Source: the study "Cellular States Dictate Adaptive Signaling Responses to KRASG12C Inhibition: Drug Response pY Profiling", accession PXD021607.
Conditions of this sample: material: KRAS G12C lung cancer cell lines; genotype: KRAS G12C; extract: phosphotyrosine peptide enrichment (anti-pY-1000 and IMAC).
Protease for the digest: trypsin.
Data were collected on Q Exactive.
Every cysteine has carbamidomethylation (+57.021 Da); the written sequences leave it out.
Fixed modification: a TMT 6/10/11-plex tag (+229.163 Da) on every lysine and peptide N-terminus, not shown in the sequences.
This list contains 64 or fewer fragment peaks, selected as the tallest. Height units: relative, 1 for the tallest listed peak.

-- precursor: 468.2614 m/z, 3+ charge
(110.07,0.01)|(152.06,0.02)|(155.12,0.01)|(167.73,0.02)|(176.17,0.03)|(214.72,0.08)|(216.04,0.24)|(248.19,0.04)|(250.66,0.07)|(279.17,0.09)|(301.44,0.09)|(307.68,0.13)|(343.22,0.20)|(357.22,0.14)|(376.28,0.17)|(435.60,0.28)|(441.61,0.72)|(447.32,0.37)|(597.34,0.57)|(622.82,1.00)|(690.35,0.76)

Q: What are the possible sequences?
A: NRGGVY[Phospho]AK (confidence 99%)

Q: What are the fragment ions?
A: 376.28 [y1], 447.32 [y2], 690.35 [y3], 250.66 [b2²⁺], 279.17 [b3²⁺], 307.68 [b4²⁺], 357.22 [b5²⁺], 597.34 [b4-NH3], 435.60 [precursor-H3PO4³⁺], 216.04 [immonium Y(ph)]

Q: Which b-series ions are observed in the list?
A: b2, b3, b4 and b5.

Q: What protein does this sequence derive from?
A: Phospholipid-transporting ATPase IC (ATP8B1, O43520), residues 774 to 781.

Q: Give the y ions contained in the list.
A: y1, y2 and y3.

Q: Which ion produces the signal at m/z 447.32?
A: The annotation at m/z 447.32 is y2, which stands for the last 2 residues (AK), charge 1+.